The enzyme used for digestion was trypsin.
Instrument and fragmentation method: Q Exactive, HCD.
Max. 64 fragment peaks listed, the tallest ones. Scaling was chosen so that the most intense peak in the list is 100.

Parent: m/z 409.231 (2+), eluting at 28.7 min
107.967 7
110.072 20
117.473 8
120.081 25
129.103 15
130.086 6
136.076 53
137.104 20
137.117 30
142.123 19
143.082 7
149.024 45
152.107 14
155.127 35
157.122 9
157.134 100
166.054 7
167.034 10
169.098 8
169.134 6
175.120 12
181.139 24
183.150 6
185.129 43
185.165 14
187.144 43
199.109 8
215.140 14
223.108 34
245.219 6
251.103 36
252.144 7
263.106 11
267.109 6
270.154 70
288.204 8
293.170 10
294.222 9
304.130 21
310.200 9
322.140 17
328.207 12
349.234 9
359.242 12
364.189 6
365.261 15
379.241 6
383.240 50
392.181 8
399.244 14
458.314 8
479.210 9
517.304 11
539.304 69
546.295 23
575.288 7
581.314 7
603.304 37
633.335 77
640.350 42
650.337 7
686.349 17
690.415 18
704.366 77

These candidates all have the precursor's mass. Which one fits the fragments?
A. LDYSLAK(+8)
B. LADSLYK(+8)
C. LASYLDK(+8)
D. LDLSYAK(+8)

LASYLDK(+8), listed as C.

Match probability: 99%
Assignments: [(136.08, "imm. Y"), (137.12, "y1-H2O"), (155.13, "y1"), (157.13, "a2"), (185.13, "b2"), (252.14, "y2-H2O"), (270.15, "y2"), (304.13, "internal ASY-H2O"), (322.14, "internal ASY"), (364.19, "internal SYL"), (383.24, "y3"), (392.18, "internal YLD"), (546.30, "y4"), (633.34, "y5"), (704.37, "y6")]